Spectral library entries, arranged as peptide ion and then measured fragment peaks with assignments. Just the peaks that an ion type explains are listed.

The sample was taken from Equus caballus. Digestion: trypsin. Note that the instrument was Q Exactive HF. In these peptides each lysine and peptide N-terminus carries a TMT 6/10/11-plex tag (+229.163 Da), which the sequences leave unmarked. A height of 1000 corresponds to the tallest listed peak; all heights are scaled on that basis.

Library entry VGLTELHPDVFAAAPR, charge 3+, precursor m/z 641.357
110.07, 1000 [imm H]
943.50, 335 [y9]
729.43, 318 [b5]
230.17, 283 [tag ion]
842.52, 145 [b6]
731.42, 119 [y7]
213.09, 116 [int PD]
600.39, 110 [b4]
175.12, 102 [y1]
255.14, 99 [y2-17]
329.24, 81 [b1]
120.08, 66 [imm F]
632.35, 66 [y6]
701.44, 64 [a5]
499.34, 63 [b3]
814.52, 62 [a6]
846.44, 61 [y8]
485.28, 51 [y5]
301.24, 44 [a1]
How sure: very strong, 99%

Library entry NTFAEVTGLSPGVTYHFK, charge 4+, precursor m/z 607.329
110.07, 1000 [imm H]
792.41, 359 [b5]
230.17, 224 [tag ion]
376.28, 207 [y1]
523.34, 196 [y2]
663.37, 196 [b4]
120.08, 182 [imm F]
660.40, 165 [y3]
589.33, 149 [y8^2+]
592.33, 132 [b3]
445.26, 123 [b2]
924.51, 86 [y5]
823.47, 70 [y4]
330.70, 66 [y3^2+]
How sure: very strong, 99%